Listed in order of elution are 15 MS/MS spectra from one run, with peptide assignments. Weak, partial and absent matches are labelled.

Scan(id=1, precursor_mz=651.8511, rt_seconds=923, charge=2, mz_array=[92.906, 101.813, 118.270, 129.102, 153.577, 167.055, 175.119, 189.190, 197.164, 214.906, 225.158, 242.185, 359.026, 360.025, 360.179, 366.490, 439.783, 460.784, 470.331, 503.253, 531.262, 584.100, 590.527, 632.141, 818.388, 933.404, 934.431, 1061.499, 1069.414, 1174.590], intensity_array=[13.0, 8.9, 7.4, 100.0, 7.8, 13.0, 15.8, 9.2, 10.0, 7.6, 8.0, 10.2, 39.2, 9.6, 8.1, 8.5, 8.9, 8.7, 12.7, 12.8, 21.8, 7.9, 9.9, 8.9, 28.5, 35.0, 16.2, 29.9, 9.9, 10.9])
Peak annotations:
ion	m/z
y1 +R	175.119
y4 +QAE	503.253
y7 +SLD	818.388
y8 +D	933.404
y9 +K	1061.499
y9++	531.262
y10 +I	1174.590
b2 +KI	242.185
b2-NH3	225.158
Candidate: KIKDSLDQAER - very strong

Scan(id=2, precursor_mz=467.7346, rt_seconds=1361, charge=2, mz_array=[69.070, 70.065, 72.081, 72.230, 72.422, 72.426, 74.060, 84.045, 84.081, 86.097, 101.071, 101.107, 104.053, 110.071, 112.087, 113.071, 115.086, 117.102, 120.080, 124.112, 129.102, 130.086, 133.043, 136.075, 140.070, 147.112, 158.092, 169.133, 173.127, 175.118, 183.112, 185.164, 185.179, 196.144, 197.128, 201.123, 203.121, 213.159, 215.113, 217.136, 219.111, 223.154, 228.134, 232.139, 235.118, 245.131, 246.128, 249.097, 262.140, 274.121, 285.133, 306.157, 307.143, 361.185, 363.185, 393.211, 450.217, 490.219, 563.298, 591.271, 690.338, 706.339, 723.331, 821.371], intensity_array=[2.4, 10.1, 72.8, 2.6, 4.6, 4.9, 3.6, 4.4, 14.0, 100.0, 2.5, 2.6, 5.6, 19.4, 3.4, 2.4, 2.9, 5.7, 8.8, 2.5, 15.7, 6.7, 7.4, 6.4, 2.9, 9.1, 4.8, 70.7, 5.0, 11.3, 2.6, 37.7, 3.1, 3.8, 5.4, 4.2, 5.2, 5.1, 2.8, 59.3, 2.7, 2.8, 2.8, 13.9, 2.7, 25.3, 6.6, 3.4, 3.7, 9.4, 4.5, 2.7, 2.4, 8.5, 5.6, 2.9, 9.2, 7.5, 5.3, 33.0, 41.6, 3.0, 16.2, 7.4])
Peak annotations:
ion	m/z
y1 +R	175.118
y2 +G	232.139
y3 +E	361.185
y4 +E	490.219
y5 +T	591.271
y6 +V	690.338
y7 +M	821.371
b2 +LM	245.131
y1-NH3	158.092
y2-NH3	215.113
a2	217.136
VT-CO internal	173.127
VT-H2O internal	183.112
VT internal	201.123
imm(V)	72.081
imm(T)	74.060
imm(E-H2O)	84.045
imm(L/I)	86.097
imm(M)	104.053
imm(R-NH3)	112.087
Candidate: LMVTEEGR - very strong

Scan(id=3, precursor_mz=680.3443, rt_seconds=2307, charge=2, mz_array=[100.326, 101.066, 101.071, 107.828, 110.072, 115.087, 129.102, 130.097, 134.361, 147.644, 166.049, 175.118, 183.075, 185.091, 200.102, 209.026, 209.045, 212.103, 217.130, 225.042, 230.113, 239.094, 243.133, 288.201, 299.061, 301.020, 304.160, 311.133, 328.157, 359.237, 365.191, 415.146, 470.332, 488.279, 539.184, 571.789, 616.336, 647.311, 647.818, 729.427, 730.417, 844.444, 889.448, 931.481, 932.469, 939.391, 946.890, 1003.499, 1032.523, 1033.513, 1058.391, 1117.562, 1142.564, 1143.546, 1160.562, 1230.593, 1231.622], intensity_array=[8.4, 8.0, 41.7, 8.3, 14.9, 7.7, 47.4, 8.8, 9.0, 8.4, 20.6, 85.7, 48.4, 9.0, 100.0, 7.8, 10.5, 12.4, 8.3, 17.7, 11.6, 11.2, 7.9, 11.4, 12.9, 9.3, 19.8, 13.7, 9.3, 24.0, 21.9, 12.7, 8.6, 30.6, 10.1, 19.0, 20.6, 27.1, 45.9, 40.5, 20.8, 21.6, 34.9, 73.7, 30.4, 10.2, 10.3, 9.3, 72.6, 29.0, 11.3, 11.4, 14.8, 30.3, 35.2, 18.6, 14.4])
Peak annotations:
ion	m/z
y1 +R	175.118
y2 +L	288.201
y3 +A	359.237
y4 +E	488.279
y5 +Q	616.336
y6 +L	729.427
y7 +D	844.444
y8 +S	931.481
y9 +T	1032.523
b2 +AQ	200.102
b3 +Q	328.157
y10-H2O	1142.564
y10-NH3	1143.546
y10-H2O++	571.789
b2-NH3	183.075
b3-NH3	311.133
QT-H2O internal	212.103
QT internal	230.113
imm(Q)	101.071
Candidate: AQQTSDLQEALR - very strong

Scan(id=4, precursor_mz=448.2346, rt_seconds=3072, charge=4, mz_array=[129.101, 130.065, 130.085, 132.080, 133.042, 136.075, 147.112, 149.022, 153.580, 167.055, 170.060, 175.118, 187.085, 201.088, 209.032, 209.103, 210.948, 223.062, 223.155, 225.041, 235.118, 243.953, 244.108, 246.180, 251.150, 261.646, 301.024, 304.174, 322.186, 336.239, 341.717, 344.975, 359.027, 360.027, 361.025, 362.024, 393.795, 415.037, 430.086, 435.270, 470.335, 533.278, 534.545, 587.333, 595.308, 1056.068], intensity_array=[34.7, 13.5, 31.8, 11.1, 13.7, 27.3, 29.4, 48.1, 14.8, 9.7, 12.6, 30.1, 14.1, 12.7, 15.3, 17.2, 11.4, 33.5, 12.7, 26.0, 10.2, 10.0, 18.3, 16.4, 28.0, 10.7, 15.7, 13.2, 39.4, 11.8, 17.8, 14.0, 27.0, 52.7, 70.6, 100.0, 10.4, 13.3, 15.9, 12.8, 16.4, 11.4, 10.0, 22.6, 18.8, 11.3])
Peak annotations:
ion	m/z
y1 +K	147.112
y2 +V	246.180
b2 +IH	251.150
b3 +A	322.186
b4 +L	435.270
y1-H2O	129.101
y1-NH3	130.085
b3-H2O	304.174
a2	223.155
imm(C(cam))	133.042
Candidate: IHALC(+57.02)LEAEHDIAAVK - strong

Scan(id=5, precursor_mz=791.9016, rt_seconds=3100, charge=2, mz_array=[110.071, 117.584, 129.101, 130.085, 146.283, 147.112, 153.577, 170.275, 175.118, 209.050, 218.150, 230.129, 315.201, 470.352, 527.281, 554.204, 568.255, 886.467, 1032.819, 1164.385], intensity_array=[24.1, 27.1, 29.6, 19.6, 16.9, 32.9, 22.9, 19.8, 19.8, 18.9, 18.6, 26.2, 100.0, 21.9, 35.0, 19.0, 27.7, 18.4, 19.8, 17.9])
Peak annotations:
ion	m/z
y1 +K	147.112
y2 +A	218.150
y3 +P	315.201
y5 +PD	527.281
y1-H2O	129.101
y1-NH3	130.085
b5-NH3	568.255
imm(H)	110.071
Candidate: QFTHALTWAPDPAK - strong

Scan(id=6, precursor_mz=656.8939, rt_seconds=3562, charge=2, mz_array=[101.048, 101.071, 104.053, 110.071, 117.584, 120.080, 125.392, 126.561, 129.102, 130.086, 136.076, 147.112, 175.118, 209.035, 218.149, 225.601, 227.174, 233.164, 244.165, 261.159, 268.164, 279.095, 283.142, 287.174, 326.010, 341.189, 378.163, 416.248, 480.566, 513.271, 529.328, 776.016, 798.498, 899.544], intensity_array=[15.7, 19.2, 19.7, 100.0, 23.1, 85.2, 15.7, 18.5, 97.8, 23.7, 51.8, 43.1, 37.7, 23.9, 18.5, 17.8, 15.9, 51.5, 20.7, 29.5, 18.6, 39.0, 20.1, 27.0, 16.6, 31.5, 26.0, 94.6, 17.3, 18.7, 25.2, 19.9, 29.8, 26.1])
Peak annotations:
ion	m/z
y1 +K	147.112
y2 +A	218.149
y4 +PT	416.248
y5 +L	529.328
y8 +VGI	798.498
y9 +T	899.544
y1-NH3	130.086
b4-H2O	283.142
a2	129.102
Candidate: VGGSLTVGILPTAK - strong

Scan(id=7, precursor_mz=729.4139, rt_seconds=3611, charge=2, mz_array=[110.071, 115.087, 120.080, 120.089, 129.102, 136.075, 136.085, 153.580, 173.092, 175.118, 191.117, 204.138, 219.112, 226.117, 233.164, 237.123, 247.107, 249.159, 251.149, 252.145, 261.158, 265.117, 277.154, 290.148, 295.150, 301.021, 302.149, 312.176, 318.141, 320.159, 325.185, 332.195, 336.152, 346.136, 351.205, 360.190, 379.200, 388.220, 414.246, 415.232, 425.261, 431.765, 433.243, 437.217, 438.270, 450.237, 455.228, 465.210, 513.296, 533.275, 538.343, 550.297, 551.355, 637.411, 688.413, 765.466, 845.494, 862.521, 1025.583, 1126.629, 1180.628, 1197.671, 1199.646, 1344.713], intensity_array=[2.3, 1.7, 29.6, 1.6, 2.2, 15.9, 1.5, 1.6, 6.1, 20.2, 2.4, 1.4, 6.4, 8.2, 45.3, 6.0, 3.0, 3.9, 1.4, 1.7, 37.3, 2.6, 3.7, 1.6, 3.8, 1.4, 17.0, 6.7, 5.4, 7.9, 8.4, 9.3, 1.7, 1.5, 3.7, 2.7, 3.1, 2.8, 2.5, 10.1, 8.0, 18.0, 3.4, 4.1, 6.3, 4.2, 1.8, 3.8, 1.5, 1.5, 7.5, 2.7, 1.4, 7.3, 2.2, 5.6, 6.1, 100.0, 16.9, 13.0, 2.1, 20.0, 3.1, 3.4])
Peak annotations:
ion	m/z
y1 +R	175.118
y2 +H	312.176
y3 +L	425.261
y4 +I	538.343
y5 +V	637.411
y6 +Q	765.466
y7 +P	862.521
y7++	431.765
y8 +Y	1025.583
y8++	513.296
y9 +T	1126.629
y10 +A	1197.671
b2 +IF	261.158
b3 +A	332.195
b4 +T	433.243
y2-NH3	295.150
y7-NH3	845.494
b4-H2O	415.232
a2	233.164
AT internal	173.092
FA-CO internal	191.117
FA internal	219.112
PQ internal	226.117
TY-CO internal	237.123
TY-H2O internal	247.107
LH internal	251.149
TY internal	265.117
FAT-H2O internal	302.149
ATY-H2O internal	318.141
FAT internal	320.159
PQV internal	325.185
ATY internal	336.152
PQVI internal	438.270
PQVIL internal	551.355
PQVILH internal	688.413
imm(H)	110.071
imm(F)	120.080
imm(Y)	136.075
Candidate: IFATYPQVILHR - very strong

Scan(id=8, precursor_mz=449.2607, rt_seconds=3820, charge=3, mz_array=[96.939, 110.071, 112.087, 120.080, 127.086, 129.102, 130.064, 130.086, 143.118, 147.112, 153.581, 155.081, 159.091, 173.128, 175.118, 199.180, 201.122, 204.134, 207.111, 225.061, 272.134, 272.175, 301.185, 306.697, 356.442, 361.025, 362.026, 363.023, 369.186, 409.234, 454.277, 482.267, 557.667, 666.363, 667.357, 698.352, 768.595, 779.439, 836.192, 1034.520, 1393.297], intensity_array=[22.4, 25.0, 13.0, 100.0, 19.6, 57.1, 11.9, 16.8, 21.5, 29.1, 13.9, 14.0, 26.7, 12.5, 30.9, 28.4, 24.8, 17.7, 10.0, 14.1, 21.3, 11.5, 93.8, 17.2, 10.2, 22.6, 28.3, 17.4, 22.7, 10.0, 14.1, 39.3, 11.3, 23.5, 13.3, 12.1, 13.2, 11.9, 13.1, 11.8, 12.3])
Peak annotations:
ion	m/z
y1 +R	175.118
y2 +P	272.175
y3 +H	409.234
y6 +SAV	666.363
y7 +L	779.439
a2	199.180
imm(H)	110.071
imm(R-NH3)	112.087
imm(W)	159.091
Candidate: LLGPWLSAVHPR - strong

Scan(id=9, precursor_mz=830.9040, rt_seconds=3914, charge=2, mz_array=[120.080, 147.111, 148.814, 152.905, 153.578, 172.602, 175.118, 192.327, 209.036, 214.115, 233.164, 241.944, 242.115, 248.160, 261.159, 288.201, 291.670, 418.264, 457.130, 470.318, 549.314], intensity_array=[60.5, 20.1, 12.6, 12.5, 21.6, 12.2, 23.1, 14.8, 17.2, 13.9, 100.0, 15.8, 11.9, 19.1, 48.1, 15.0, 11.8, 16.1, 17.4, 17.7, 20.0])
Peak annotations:
ion	m/z
y1 +K	147.111
y2 +T	248.160
y4 +GI	418.264
b2 +FI	261.159
a2	233.164
imm(F)	120.080
Candidate: FIAC(+57.02)TTTM(+15.99)GLMGITK - moderate or FIAC(+57.02)TTTMGLM(+15.99)GITK - very weak

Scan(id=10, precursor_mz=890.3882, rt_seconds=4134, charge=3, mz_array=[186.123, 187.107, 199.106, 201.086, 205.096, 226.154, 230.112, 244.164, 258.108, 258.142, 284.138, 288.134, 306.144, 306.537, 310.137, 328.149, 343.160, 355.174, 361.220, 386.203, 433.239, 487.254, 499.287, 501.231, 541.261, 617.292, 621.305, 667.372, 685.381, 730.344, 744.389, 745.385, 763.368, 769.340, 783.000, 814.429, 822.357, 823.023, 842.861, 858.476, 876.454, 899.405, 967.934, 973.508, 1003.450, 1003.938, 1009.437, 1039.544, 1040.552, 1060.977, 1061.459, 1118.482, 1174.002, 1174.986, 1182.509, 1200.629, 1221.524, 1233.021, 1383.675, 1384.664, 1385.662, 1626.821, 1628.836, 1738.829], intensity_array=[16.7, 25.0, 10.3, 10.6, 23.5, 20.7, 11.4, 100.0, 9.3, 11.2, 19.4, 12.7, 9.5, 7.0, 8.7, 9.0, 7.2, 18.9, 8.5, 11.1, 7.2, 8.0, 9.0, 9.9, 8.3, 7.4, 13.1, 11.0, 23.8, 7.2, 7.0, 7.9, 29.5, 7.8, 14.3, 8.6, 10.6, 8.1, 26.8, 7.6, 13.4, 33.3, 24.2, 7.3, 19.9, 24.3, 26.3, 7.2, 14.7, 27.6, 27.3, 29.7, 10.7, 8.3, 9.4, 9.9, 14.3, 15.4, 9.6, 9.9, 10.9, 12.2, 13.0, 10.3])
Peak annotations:
ion	m/z
y3 +VSR	361.220
y5 +ME	621.305
y8 +QME	1009.437
y10 +PD	1221.524
y12++ +C(+57.02)R	769.340
y13++ +F	842.861
y14++ +L	899.405
y15++ +H	967.934
y16++ +A	1003.450
y17++ +D	1060.977
y18++ +D	1118.482
y19++ +Q	1182.509
y20++ +T	1233.021
b2 +GF	205.096
b3 +T	306.144
y19-NH3++	1174.002
b3-H2O	288.134
b14-NH3++	822.357
Candidate: GFTQDDAHLFC(+57.02)RPDQMEMEVSR - very strong

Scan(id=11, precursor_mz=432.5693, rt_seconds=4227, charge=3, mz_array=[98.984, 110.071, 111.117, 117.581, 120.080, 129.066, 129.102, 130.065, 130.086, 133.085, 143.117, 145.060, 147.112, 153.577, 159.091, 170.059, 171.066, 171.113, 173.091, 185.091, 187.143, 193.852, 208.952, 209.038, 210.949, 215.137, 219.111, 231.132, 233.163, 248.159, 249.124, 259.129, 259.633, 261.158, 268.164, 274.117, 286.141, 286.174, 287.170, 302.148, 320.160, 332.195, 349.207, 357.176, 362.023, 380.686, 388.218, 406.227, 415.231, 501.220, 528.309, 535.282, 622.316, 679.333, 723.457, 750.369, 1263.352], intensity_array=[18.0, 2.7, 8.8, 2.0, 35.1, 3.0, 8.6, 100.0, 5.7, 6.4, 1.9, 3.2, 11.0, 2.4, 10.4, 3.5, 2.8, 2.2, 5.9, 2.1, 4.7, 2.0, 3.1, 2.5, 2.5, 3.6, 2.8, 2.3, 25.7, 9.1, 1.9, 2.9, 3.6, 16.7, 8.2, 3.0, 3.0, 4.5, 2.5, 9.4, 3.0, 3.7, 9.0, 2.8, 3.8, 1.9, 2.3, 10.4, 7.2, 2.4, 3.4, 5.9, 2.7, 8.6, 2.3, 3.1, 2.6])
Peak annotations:
ion	m/z
y1 +K	147.112
y2 +T	248.159
y3 +T	349.207
y4 +W	535.282
y5 +S	622.316
y6 +G	679.333
y7 +A	750.369
b2 +LF	261.158
b3 +A	332.195
y1-H2O	129.102
y1-NH3	130.086
y2-NH3	231.132
y4-NH3++	259.633
b4-H2O	415.231
b5-H2O	528.309
a2	233.163
ATL-H2O internal	268.164
ATL internal	286.174
FAT-H2O internal	302.148
FAT internal	320.160
imm(F)	120.080
imm(W)	159.091
Candidate: LFATLAGSWTTK - very strong

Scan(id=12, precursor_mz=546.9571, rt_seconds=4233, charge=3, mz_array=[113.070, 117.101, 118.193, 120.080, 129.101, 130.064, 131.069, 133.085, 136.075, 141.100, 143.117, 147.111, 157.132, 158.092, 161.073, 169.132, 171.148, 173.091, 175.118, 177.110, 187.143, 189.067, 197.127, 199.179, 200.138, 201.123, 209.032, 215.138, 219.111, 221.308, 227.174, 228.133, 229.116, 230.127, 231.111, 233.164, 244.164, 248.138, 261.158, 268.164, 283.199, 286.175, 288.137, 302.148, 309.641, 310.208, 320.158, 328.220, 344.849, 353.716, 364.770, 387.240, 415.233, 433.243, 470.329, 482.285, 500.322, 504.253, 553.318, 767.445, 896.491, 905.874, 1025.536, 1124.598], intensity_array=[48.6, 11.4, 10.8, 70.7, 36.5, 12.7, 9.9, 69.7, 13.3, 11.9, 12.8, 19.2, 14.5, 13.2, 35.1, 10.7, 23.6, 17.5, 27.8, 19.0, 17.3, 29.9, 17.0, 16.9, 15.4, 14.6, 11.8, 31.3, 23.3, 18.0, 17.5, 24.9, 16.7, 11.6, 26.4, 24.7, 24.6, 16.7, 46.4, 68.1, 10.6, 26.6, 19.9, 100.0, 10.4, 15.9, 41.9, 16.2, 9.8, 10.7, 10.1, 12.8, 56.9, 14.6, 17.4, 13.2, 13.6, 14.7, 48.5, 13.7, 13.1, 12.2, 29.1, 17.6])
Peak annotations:
ion	m/z
y1 +R	175.118
y4 +AVH	482.285
y5 +A	553.318
y7 +TI	767.445
y8 +E	896.491
y9 +E	1025.536
y10 +V	1124.598
b2 +GM	189.067
b3 +V	288.137
y1-NH3	158.092
a2	161.073
Candidate: GMVVQVEETIAAVHR - very strong

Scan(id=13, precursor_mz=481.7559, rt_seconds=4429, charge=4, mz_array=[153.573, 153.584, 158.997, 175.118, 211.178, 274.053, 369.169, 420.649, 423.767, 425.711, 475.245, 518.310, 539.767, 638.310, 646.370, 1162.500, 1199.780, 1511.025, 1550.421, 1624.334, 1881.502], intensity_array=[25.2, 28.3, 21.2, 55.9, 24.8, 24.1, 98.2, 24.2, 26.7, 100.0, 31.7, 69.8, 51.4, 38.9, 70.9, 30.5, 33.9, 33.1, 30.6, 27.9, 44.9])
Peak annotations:
ion	m/z
y1 +R	175.118
y4 +MVL	518.310
y5 +Q	646.370
b6++	369.169
b7++ +L	425.711
b8++ +V	475.245
b9++ +E	539.767
Candidate: NREAHELVETVQMVLR - strong

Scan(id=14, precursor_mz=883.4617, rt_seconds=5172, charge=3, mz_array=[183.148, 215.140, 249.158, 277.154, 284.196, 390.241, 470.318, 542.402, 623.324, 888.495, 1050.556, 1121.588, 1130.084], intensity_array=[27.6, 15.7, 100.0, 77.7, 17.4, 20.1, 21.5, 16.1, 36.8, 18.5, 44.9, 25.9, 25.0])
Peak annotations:
ion	m/z
y8	888.495
y20++	1130.084
b2 +LY	277.154
b3 +I	390.241
a2	249.158
IT internal	215.140
GLL internal	284.196
Candidate: LYITEESC(+57.02)RPVLEGLC(+57.02)AQGLLVK - weak

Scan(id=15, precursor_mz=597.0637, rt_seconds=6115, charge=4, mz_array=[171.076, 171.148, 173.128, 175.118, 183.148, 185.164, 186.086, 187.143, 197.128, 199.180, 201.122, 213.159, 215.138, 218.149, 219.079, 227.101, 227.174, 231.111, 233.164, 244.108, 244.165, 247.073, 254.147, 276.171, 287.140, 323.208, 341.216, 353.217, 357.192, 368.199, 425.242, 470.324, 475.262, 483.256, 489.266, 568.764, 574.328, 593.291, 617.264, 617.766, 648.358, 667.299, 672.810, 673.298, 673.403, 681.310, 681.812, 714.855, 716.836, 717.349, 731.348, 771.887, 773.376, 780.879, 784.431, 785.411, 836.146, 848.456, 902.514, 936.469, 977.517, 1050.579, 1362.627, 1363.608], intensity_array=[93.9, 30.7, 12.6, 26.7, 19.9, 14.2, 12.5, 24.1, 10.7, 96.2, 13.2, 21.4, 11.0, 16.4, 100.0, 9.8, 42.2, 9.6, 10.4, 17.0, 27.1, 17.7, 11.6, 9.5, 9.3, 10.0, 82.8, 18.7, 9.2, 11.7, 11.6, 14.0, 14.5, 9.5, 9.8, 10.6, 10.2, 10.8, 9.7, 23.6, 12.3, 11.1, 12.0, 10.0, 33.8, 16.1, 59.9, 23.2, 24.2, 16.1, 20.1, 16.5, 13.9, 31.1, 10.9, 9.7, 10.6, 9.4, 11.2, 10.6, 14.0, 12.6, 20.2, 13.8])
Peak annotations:
ion	m/z
y2 +PK	244.165
y3 +P	341.216
y6 +GFK	673.403
y8 +TQ	902.514
b2 +DM	247.073
y3-H2O	323.208
y7-NH3	784.431
a2	219.079
Candidate: DMESLIHHFIIFTQGFKPPK - strong

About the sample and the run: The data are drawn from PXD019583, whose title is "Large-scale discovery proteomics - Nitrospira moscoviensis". Sample organism: Nitrospira moscoviensis. The sample: run type: fraction series; strain: M-1; genome: NZ_CP011801.1; material: cells; medium: NOB mineral salts medium with nitrite; setting: membrane bioreactor, steady state; extract: soluble protein fraction, high pH reversed-phase fractionated; fraction: high pH fraction 8. Cleavage enzyme: trypsin. The measurements were made on Q Exactive.